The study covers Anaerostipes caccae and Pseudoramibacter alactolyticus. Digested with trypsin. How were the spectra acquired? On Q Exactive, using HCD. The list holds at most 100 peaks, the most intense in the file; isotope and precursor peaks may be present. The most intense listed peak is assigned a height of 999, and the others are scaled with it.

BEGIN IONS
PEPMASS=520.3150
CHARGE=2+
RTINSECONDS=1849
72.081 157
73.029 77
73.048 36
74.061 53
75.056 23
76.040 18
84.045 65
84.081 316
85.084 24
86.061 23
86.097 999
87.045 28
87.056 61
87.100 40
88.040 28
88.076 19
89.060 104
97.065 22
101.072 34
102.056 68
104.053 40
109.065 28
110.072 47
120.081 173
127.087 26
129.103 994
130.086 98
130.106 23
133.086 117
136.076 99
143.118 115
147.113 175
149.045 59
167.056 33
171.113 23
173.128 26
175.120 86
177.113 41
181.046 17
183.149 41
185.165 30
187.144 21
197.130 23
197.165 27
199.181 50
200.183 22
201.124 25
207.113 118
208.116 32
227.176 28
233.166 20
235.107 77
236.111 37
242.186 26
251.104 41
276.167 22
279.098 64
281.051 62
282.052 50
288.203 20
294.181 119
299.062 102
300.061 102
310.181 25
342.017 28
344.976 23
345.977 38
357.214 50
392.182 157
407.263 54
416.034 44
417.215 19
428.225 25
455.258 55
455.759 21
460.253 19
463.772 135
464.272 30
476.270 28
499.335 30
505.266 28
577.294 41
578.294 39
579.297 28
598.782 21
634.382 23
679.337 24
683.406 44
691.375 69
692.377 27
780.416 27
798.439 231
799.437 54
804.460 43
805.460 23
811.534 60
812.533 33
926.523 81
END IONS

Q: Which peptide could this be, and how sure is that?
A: IKDYILFK, 99%

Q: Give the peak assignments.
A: 147.11 = y1+, 294.18 = y2+, 407.26 = y3+, 683.41 = y5+, 798.44 = y6+, 926.52 = y7+, 463.77 = y7++, 242.19 = b2+, 357.21 = b3+, 129.10 = y1-H2O+, 130.09 = y1-NH3+, 455.26 = y7-NH3++, 392.18 = int(DYI), 505.27 = int(DYIL), 84.08 = immonium K-NH3, 86.10 = immonium L/I, 88.04 = immonium D, 120.08 = immonium F, 136.08 = immonium Y, 85.08 = immonium K-NH3 13C, 87.10 = immonium L/I 13C, 130.11 = y1-H2O+ 13C, 455.76 = y7-NH3++ 13C, 464.27 = y7++ 13C, 799.44 = y6+ 13C

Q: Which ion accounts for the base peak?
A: The annotation at m/z 86.097 is immonium L/I, which stands for the immonium ion of leucine or isoleucine.

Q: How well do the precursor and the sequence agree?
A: Computed m/z 520.3130, giving +3.9 ppm error.

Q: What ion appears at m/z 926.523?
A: The ion observed at m/z 926.523 is y7+. It represents the last 7 residues (KDYILFK), charge 1+.

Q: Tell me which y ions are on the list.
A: y1, y2, y3, y5, y6 and y7.